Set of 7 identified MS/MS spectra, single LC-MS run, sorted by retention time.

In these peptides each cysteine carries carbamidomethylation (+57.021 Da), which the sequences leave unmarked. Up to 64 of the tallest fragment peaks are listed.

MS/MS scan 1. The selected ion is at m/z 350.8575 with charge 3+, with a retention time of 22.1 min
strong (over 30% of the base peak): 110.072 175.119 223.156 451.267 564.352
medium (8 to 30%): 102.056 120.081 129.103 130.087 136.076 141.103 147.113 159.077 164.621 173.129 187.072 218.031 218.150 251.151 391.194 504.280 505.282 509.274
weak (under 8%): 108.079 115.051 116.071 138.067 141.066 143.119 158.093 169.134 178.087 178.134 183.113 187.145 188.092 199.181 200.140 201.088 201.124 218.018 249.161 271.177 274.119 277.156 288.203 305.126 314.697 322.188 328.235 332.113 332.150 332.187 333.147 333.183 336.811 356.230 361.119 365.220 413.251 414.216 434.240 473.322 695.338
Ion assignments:
147.11 → y1 +K
218.15 → y2 +A
365.22 → y3 +F
183.11 → y3²⁺
509.27 → y5 +GS
695.34 → y7 +GE
356.23 → b2 +K[GG]L
413.25 → b3 +G
129.10 → y1-H2O
130.09 → y1-NH3
200.14 → y2-H2O
201.12 → y2-NH3
434.24 → y4-H2O
328.24 → a2
102.06 → imm(E)
120.08 → imm(F)
Peptide: K[GG]LGEGSFAK (secure, 99%)
Monoisotopic mass: 1049.5506 Da
Share of listed intensity explained: 24%
Bond coverage: 6 of 8
Residues the ladder does not order: K1-L2, G5-S6

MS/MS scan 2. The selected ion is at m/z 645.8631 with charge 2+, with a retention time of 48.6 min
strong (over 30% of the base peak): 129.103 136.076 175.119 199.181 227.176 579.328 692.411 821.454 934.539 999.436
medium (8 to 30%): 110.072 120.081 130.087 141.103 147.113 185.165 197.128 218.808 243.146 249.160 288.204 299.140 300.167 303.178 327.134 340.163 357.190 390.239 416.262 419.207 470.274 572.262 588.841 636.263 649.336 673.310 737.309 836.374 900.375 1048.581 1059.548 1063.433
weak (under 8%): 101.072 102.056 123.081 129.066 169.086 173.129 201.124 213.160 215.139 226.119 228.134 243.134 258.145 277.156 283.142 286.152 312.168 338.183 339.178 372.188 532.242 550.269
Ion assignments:
175.12 → y1 +R
303.18 → y2 +Q
416.26 → y3 +I
579.33 → y4 +Y
692.41 → y5 +I
821.45 → y6 +E
934.54 → y7 +I
1048.58 → y8 +N
357.19 → b2 +K[GG]N
470.27 → b3 +I
286.15 → y2-NH3
339.18 → b2-H2O
340.16 → b2-NH3
390.24 → internal IYI
101.07 → imm(Q)
102.06 → imm(E)
136.08 → imm(Y)
Peptide: K[GG]NIEIYIQR (secure, 99%)
Monoisotopic mass: 1289.7092 Da
Share of listed intensity explained: 37%
Bond coverage: 8 of 8
Residues the ladder does not order: none

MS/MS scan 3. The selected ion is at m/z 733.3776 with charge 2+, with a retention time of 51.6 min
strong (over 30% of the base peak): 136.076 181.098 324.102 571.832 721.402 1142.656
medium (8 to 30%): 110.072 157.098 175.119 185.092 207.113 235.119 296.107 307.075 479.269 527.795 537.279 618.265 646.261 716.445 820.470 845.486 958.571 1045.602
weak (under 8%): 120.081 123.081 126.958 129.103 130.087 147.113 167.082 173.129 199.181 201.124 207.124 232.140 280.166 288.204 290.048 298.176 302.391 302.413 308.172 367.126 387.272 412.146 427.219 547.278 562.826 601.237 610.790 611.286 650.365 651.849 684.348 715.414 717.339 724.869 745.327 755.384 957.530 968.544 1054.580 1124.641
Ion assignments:
175.12 → y1 +R
288.20 → y2 +L
387.27 → y3 +V
716.45 → y5 +SK[GG]
845.49 → y6 +E
958.57 → y7 +I
1045.60 → y8 +S
1142.66 → y9 +P
571.83 → y9²⁺
651.85 → y10²⁺ +C
324.10 → b2 +YC
1124.64 → y9-H2O
562.83 → y9-H2O²⁺
296.11 → a2
724.87 → parent-NH3²⁺
157.10 → internal PS-CO
167.08 → internal PS-H2O
173.13 → internal SI-CO
185.09 → internal PS
201.12 → internal SI
280.17 → internal PSI-H2O
298.18 → internal PSI
427.22 → internal PSIE
136.08 → imm(Y)
Peptide: YCPSIESK[GG]VLR (secure, 99%)
Monoisotopic mass: 1464.7395 Da
Share of listed intensity explained: 52%
Bond coverage: 9 of 10
Residues the ladder does not order: S7-K8

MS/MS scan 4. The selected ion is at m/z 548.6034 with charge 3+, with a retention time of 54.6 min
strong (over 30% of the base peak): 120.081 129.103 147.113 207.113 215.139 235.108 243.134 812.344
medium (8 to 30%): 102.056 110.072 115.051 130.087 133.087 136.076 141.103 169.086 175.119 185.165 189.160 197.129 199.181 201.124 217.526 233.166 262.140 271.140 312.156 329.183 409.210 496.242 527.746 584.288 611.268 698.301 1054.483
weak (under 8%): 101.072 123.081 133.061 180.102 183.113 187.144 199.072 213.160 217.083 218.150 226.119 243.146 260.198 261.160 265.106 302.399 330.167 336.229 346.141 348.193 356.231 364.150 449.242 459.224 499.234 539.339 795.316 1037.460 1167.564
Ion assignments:
147.11 → y1 +K
262.14 → y2 +D
409.21 → y3 +F
496.24 → y4 +S
611.27 → y5 +D
698.30 → y6 +S
812.34 → y7 +N
1054.48 → y8 +K[GG]
527.75 → y8²⁺
1167.56 → y9 +I
584.29 → y9²⁺
243.13 → b2 +LE
330.17 → b3 +S
129.10 → y1-H2O
130.09 → y1-NH3
795.32 → y7-NH3
1037.46 → y8-NH3
312.16 → b3-H2O
459.22 → b4-H2O
215.14 → a2
199.07 → internal ES-H2O
207.11 → internal SF-CO
217.08 → internal ES
233.17 → internal FI-CO
235.11 → internal SF
261.16 → internal FI
346.14 → internal ESF-H2O
348.19 → internal SFI
356.23 → internal IK[GG]
364.15 → internal ESF
102.06 → imm(E)
120.08 → imm(F)
Peptide: LESFIK[GG]NSDSFDK (secure, 99%)
Monoisotopic mass: 1642.7839 Da
Share of listed intensity explained: 70%
Bond coverage: 11 of 12
Residues the ladder does not order: L1-E2

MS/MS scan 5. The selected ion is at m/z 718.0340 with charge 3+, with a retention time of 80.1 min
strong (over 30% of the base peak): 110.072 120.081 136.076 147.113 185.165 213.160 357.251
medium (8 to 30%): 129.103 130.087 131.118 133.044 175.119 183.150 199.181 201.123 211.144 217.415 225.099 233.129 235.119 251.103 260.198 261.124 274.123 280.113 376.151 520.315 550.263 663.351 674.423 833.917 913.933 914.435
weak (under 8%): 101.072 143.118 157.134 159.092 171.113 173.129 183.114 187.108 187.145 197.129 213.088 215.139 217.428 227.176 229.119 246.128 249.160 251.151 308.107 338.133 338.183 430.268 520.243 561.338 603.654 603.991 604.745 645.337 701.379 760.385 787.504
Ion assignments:
147.11 → y1 +K
260.20 → y2 +I
357.25 → y3 +P
520.32 → y4 +Y
760.39 → y13²⁺
833.92 → y14²⁺ +F
913.93 → y15²⁺ +C
213.16 → b2 +VL
129.10 → y1-H2O
130.09 → y1-NH3
185.17 → a2
183.15 → internal PI-CO
199.18 → internal LL-CO
201.12 → internal DI-CO
211.14 → internal PI
227.18 → internal LL
229.12 → internal DI
233.13 → internal YP-CO
246.13 → internal LC-CO
261.12 → internal YP
274.12 → internal LC
280.11 → internal CF-CO
308.11 → internal CF
110.07 → imm(H)
120.08 → imm(F)
133.04 → imm(C(cam))
136.08 → imm(Y)
914.44 → y15²⁺ M+1
Peptide: VLLCFSNGNHYDIVYPIK (probable, 90%)
Monoisotopic mass: 2151.0823 Da
Share of listed intensity explained: 71%
Bond coverage: 8 of 17
Residues the ladder does not order: V1-L2, S6-V14

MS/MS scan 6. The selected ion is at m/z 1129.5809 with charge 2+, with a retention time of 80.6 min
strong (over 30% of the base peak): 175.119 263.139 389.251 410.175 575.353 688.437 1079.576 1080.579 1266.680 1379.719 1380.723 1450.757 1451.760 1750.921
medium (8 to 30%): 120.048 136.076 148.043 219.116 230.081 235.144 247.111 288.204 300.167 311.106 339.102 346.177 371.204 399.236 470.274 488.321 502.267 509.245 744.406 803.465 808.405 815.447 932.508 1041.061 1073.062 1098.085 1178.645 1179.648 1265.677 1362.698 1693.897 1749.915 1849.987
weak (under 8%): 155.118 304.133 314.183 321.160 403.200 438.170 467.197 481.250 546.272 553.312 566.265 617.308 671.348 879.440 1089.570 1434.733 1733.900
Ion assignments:
175.12 → y1 +R
288.20 → y2 +L
389.25 → y3 +T
488.32 → y4 +V
575.35 → y5 +S
688.44 → y6 +L
803.47 → y7 +D
932.51 → y8 +E
1079.58 → y9 +F
1178.65 → y10 +V
1265.68 → y11 +S
1379.72 → y12 +N
1450.76 → y13 +A
1749.92 → y15 +GK[GG]
263.14 → b2 +VY
410.18 → b3 +M[Oxidation]
509.25 → b4 +V
566.27 → b5 +G
808.41 → b6 +K[GG]
879.44 → b7 +A
1362.70 → y12-NH3
346.18 → b3-CH4SO
502.27 → b5-CH4SO
744.41 → b6-CH4SO
815.45 → b7-CH4SO
235.14 → a2
481.25 → a4
219.12 → internal M[Oxidation]V-CO
247.11 → internal M[Oxidation]V
300.17 → internal GK[GG]
304.13 → internal M[Oxidation]VG
311.11 → internal YM[Oxidation]
314.18 → internal K[GG]A
371.20 → internal GK[GG]A
399.24 → internal VGK[GG]
467.20 → internal YM[Oxidation]VG
470.27 → internal VGK[GG]A
546.27 → internal M[Oxidation]VGK[GG]
136.08 → imm(Y)
1080.58 → y9 M+1
1179.65 → y10 M+1
1266.68 → y11 M+1
Peptide: VYM[Oxidation]VGK[GG]ANSVFEDLSVTLR (secure, 99%)
Monoisotopic mass: 2257.1413 Da
Share of listed intensity explained: 76%
Bond coverage: 17 of 18
Residues the ladder does not order: V1-Y2

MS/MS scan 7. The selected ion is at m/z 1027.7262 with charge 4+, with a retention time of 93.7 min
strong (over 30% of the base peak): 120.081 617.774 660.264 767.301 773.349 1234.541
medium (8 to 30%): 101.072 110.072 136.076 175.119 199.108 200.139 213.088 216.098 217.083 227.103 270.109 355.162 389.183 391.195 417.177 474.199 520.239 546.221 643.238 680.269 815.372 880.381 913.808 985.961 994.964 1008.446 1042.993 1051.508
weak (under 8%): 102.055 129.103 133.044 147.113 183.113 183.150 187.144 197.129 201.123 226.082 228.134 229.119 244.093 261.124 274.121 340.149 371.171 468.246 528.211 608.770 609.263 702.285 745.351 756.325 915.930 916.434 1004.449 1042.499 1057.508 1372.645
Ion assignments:
175.12 → y1 +R
391.20 → y3 +SE
520.24 → y4 +E
680.27 → y5 +C
767.30 → y6 +S
880.38 → y7 +L
1008.45 → y8 +Q
1234.54 → y10 +PE
617.77 → y10²⁺
216.10 → b2 +NT
702.29 → b6
815.37 → b7 +L
1057.51 → b8 +K[GG]
1372.65 → b11 +SEV
915.93 → b15²⁺
994.96 → b17²⁺ +SA
1051.51 → b18²⁺ +I
608.77 → y10-H2O²⁺
609.26 → y10-NH3²⁺
985.96 → b17-H2O²⁺
1042.50 → b18-H2O²⁺
1042.99 → b18-NH3²⁺
183.11 → internal LS-H2O
199.11 → internal PE-CO
200.14 → internal NI-CO
201.12 → internal LS
213.09 → internal PD
217.08 → internal SE
226.08 → internal EN-H2O
227.10 → internal PE
228.13 → internal NI
229.12 → internal DL
244.09 → internal EN
270.11 → internal PDG
355.16 → internal PEQ
417.18 → internal PDGF
468.25 → internal IPEQ
546.22 → internal PDGFE
660.26 → internal PDGFEN
101.07 → imm(Q)
102.06 → imm(E)
110.07 → imm(H)
120.08 → imm(F)
133.04 → imm(C(cam))
916.43 → b15²⁺ M+1
Peptide: NTFSHDLK[GG]SEVESELSAIPDGFENIPEQLSCESER (probable, 90%)
Monoisotopic mass: 4106.8651 Da
Share of listed intensity explained: 80%
Bond coverage: 16 of 34
Residues the ladder does not order: N1-T2, F3-D6, S9-V11, E12-L15, S16-A17, P19-I25, P26-E27, S33-E34

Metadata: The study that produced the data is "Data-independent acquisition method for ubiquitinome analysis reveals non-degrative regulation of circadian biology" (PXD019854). In terms of species, the sample is from Homo sapiens. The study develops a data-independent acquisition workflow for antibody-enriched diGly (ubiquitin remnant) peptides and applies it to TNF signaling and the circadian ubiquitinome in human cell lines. Lysis in SDC buffer, reduction/alkylation, trypsin/LysC digestion; basic reversed-phase fractionation into 96 fractions concatenated into pools; K-ε-GG antibody diGly enrichment; nanoLC (50 cm C18) on Q Exactive HF-X, DDA Top12 HCD for library. The sample: strain: U2OS; material: cells; treatment: MG132 (proteasome inhibitor); dose: 10 µM; time: 4 h; medium: DMEM with 10% fetal bovine serum; extract: diGly (K-ε-GG) antibody enrichment; fraction: pool P1. Digestion of the proteins employed trypsin. Fragmentation technique: HCD.